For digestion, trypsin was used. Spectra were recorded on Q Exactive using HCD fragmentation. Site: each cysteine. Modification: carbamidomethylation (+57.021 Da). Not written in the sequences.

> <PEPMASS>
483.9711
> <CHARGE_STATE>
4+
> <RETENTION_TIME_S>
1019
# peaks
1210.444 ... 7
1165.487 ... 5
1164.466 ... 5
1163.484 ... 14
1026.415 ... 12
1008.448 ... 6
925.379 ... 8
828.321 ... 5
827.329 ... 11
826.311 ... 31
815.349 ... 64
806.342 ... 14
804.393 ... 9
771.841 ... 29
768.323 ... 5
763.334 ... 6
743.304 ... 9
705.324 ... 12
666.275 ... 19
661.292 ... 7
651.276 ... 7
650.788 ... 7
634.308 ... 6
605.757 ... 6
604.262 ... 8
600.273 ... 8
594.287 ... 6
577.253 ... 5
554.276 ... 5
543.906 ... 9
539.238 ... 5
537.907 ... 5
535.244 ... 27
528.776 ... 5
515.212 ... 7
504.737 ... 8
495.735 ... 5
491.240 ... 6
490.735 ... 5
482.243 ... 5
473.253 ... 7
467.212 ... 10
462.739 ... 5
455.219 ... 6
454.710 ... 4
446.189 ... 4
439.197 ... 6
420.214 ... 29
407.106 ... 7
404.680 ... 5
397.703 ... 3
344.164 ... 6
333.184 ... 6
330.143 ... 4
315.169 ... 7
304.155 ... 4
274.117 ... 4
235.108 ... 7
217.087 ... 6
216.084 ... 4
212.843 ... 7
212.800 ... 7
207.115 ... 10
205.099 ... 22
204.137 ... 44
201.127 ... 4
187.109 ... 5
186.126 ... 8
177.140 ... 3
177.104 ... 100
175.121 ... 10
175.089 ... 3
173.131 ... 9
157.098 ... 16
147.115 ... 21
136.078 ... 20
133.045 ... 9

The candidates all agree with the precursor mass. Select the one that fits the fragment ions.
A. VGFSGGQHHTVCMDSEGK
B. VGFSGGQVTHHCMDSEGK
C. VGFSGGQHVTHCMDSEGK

The answer is A.

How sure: high, 99%
Peak labels: 147.115 -> y1; 204.137 -> y2; 333.184 -> y3; 420.214 -> y4; 535.244 -> y5; 666.275 -> y6; 826.311 -> y7; 925.379 -> y8; 1026.415 -> y9; 1163.484 -> y10; 650.788 -> y11^2; 743.304 -> y13^2; 771.841 -> y14^2; 815.349 -> y15^2; 543.906 -> y15^3; 157.098 -> b2; 1008.448 -> b10; 504.737 -> b10^2; 554.276 -> b11^2; 577.253 -> b16^3; 186.126 -> y2-H2O; 187.109 -> y2-NH3; 315.169 -> y3-H2O; 806.342 -> y15-H2O^2; 495.735 -> b10-H2O^2; 177.104 -> GF-CO internal; 205.099 -> GF internal; 207.115 -> FS-CO internal; 235.108 -> FS internal; 330.143 -> SGGQ internal; 407.106 -> CMD internal; 133.045 -> imm(C(cam))